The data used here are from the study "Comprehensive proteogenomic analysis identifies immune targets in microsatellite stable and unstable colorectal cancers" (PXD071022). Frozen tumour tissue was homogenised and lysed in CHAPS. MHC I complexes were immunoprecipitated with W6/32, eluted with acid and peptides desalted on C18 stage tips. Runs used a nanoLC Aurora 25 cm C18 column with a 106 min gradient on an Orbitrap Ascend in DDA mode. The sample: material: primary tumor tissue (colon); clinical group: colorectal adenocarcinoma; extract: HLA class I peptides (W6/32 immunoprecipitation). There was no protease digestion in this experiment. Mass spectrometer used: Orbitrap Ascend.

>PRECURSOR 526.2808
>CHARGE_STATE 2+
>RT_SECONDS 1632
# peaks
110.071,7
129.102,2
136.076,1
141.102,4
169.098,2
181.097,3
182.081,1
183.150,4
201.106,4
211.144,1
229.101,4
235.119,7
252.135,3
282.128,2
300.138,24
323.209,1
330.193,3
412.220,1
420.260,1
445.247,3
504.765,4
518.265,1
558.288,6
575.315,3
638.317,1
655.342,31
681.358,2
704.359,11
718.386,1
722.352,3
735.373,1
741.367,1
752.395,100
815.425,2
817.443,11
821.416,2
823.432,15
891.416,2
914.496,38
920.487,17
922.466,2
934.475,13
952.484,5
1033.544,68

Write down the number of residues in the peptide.
It has 9 residues.

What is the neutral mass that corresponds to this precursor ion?
The neutral mass is 1050.547 Da, from (m/z − 1.00728) × 2.

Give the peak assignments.
575.315 y(5), 704.359 y(6) +E, 817.443 y(7) +I, 914.496 y(8) +P, 235.119 b(2) +HP, 934.475 b(8), 558.288 y(5)-NH3, 330.193 b(3)-H2O, 110.071 Imm-H

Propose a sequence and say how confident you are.
1. HPIEATERV - 0.99
Probable second peptide in the scan: MPAPPPKENA/2 at m/z 526.27, with 229.101 b(2), 300.138 b(3), 655.342 y(6), 752.395 y(7), 823.432 y(8), 920.487 y(9)